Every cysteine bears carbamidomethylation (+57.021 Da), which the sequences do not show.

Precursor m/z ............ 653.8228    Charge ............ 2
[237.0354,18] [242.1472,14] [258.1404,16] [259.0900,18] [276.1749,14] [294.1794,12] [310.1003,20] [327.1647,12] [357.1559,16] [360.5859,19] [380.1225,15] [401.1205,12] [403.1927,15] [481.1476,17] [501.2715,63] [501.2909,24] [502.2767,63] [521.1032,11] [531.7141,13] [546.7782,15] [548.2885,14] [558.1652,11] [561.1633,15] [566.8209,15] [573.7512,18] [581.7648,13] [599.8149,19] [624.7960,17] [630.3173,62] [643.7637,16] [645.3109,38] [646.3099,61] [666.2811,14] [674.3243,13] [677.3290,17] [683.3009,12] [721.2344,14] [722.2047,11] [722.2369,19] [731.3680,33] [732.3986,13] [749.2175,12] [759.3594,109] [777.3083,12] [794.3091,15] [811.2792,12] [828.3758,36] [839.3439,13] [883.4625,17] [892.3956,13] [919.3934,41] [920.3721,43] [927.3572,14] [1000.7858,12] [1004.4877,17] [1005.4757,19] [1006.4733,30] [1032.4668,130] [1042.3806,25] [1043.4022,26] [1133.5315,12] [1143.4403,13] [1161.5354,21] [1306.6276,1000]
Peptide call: RASSVEECIQK
Reliability: 0.99
Modified residues: only the fixed ones
Precursor error: -2.8 ppm
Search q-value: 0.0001
Neutral mass: 1305.631 Da
Order not fixed by the main ion series: R1-V5, Q10-K11
Matched peaks: 548.29: y_4 | 677.33: y_5 | 501.27: b_5 | 630.32: b_6 | 759.36: b_7 | 919.39: b_8 | 1032.47: b_9 | 258.14: y_2-NH3 | 1133.53: y_10-NH3 | 731.37: a_7 | 645.31: parent-NH3++ | 1306.63: parent

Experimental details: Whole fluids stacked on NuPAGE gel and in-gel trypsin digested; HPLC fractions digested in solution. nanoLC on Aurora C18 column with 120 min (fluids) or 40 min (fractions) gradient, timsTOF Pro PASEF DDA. Protease: trypsin. Measured on timsTOF Pro.